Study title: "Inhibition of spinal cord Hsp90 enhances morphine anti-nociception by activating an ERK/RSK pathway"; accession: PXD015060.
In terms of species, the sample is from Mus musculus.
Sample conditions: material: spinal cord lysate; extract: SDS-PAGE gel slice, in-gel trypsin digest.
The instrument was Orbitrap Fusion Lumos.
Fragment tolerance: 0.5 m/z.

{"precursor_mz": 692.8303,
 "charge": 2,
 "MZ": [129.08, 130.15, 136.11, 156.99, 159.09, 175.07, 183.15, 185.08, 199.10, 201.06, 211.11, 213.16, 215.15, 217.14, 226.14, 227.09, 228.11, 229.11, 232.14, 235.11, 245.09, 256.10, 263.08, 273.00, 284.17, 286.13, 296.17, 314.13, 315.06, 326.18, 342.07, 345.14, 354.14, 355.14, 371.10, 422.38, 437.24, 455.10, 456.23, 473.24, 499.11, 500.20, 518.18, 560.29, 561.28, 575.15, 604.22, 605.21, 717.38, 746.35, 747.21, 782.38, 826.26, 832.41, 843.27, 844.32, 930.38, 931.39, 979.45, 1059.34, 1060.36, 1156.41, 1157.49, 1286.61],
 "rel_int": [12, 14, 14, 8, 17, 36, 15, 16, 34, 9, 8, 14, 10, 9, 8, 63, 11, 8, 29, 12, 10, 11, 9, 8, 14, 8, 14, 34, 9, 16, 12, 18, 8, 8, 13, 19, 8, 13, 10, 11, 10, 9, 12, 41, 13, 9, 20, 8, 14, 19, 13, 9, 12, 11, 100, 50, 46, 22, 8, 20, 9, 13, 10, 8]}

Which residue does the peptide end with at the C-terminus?
The residue is arginine (R).

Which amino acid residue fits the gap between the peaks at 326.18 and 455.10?
The distance between the peaks is 128.92, which fits the residue mass of glutamate (E), 129.04.

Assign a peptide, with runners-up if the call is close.
(+42.01)-ADPESPWSQIGR, firm

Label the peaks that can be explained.
175.07: y1 +R
232.14: y2 +G
345.14: y3 +I
473.24: y4 +Q
560.29: y5 +S
746.35: y6 +W
843.27: y7 +P
422.38: y7++
930.38: y8 +S
1059.34: y9 +E
1156.41: y10 +P
326.18: b3 +(+42.01)-ADP
455.10: b4 +E
156.99: y1-H2O
211.11: b2-H2O
201.06: a2
159.09: W immonium
561.28: y5 iso1
844.32: y7 iso1
931.39: y8 iso1
1060.36: y9 iso1
1157.49: y10 iso1

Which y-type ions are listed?
y1, y2, y3, y4, y5, y6, y7, y8, y9 and y10.

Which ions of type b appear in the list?
b3 and b4.